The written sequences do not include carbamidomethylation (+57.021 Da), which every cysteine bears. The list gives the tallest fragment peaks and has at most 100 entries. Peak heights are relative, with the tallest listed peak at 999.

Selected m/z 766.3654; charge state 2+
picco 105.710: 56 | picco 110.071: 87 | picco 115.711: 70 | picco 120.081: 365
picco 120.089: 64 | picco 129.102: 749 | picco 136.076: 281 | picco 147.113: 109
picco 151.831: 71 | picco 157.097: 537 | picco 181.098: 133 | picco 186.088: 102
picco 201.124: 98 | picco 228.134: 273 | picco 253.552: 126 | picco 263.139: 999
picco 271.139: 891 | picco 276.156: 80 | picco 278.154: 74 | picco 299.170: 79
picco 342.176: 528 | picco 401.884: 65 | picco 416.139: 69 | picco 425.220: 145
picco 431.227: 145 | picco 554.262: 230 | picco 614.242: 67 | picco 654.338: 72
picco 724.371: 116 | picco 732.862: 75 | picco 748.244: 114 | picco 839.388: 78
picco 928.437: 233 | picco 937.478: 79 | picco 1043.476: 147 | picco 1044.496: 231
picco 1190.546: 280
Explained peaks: 147.113 -> y1 +K, 278.154 -> y2 +M, 425.220 -> y3 +F, 554.262 -> y4 +E, 724.371 -> y6 +AV, 1043.476 -> y9 +DGF, 1190.546 -> y10 +F, 157.097 -> b1 +[Carbamyl]-I, 271.139 -> b2 +N, 342.176 -> b3 +A, 129.102 -> a1, 186.088 -> NA internal, 120.081 -> F immonium
Hits:
  [Carbamyl]-INAFDGFAVEFMK, probability 0.90
Molecular formula: C71H102N16O20S; Calculated mass: 1530.7177 Da; Precursor mass error: -0.9 ppm; Matched intensity: 54%; Bond coverage: 9 of 12; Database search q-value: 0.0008; Protein: protein disulfide-isomerase (NEMVEDRAFT_v1g239368, A7RMG9); Protein positions: 265-277; Species: Nematostella vectensis; Observed mass: 1530.716 Da

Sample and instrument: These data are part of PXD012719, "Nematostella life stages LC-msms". The biological source of the sample is Nematostella vectensis. Digest: trypsin. MS/MS acquired on Q Exactive. The software merged each recognised isotope cluster into one peak at charge 1.